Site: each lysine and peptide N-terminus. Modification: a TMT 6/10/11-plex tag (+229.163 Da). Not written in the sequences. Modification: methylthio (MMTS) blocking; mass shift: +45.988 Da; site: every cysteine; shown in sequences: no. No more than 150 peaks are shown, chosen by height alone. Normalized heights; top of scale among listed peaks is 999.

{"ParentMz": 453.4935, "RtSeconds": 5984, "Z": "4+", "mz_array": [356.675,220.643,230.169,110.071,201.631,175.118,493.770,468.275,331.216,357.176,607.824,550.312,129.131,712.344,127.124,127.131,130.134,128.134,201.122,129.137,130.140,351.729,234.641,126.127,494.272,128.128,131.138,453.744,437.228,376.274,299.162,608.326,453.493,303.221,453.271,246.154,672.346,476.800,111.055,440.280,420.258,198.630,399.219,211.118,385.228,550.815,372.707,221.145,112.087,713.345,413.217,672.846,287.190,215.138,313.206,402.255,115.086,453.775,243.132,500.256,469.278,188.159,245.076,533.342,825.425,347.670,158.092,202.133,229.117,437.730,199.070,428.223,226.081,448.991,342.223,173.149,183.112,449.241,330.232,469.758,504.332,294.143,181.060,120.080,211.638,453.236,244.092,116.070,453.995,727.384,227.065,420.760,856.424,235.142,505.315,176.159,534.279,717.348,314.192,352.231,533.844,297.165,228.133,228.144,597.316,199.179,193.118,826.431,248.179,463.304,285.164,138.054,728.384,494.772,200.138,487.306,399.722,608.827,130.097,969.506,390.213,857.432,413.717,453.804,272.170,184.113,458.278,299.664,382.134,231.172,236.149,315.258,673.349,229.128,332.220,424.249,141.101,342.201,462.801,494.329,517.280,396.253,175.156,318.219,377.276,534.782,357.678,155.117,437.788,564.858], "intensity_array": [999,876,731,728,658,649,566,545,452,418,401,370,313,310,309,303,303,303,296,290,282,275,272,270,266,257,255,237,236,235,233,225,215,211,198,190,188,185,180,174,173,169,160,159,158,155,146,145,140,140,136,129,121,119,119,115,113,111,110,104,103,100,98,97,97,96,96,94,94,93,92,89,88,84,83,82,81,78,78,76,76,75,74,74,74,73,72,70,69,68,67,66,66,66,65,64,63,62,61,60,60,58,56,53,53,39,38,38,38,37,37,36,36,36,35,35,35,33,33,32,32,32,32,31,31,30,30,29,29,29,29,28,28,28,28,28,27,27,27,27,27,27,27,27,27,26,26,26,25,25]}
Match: THEDILENLDARR, medium or THEDILENLDRAR, very low
Observed mass: 1809.945 Da
Fragment assignments for the first candidate: 356.675 b4 2+ | 230.169 tag ion | 110.071 imm H | 201.631 y3 2+ | 175.118 y1 | 493.770 y8 2+ | 468.275 b2 | 331.216 b1 | 357.176 internal LEN | 607.824 y10 2+ | 550.312 y9 2+ | 129.131 tag reporter | 712.344 b4 | 127.124 tag reporter | 127.131 tag reporter | 130.134 tag reporter | 128.134 tag reporter | 201.122 internal DI-CO | 129.137 tag reporter | 130.140 tag reporter | 234.641 b2 2+ | 126.127 tag reporter | 494.272 y8 2+ isotope | 128.128 tag reporter | 131.138 tag reporter | 453.744 prec 4+ isotope | 437.228 y7 2+ | 299.162 b3 2+ | 608.326 y10 2+ isotope | 453.493 prec 4+ | 303.221 a1 | 672.346 y11 2+ | 440.280 a2 | 385.228 y3-NH3 | 550.815 y9 2+ isotope | 372.707 y6 2+ | 112.087 imm R-NH3 | 713.345 b4 isotope | 413.217 b5 2+ | 672.846 y11 2+ isotope | 215.138 internal LE-CO | 313.206 y2-H2O | 402.255 y3 | 243.132 internal LE | 500.256 y4-NH3 | 469.278 b2 isotope | 245.076 internal ED | 825.425 b5 | 347.670 b4-H2O 2+ | 158.092 y1-NH3 | 202.133 y3 2+ isotope | 229.117 internal DI | 437.730 y7 2+ isotope | 428.223 y7-H2O 2+ | 226.081 internal EN-H2O | 448.991 prec-H2O 4+ | 449.241 prec-NH3 4+ | 469.758 b6 2+ | 244.092 internal EN | 453.995 prec 4+ 2nd isotope | 727.384 y6-NH3 | 227.065 internal ED-H2O | 856.424 y7-NH3 | 235.142 b2 2+ isotope | 534.279 b7 2+ | 314.192 y2-NH3 | 228.133 internal NL | 228.144 internal AR | 597.316 b3 | 193.118 y3-NH3 2+ | 826.431 b5 isotope | 728.384 y6-NH3 isotope | 494.772 y8 2+ 2nd isotope | 200.138 internal NL-CO | 608.827 y10 2+ 2nd isotope | 969.506 y8-NH3 | 857.432 y7-NH3 isotope | 413.717 b5 2+ isotope | 299.664 b3 2+ isotope | 382.134 internal HED | 231.172 tag ion isotope | 673.349 y11 2+ 2nd isotope | 332.220 b1 isotope | 342.201 internal DIL | 517.280 y4 | 534.782 b7 2+ isotope

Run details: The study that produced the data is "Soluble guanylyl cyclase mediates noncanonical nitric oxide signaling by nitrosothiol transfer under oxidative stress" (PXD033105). The study's record names Mus musculus and Rattus norvegicus. The proteins underwent trypsin digestion. Measured on Q Exactive HF.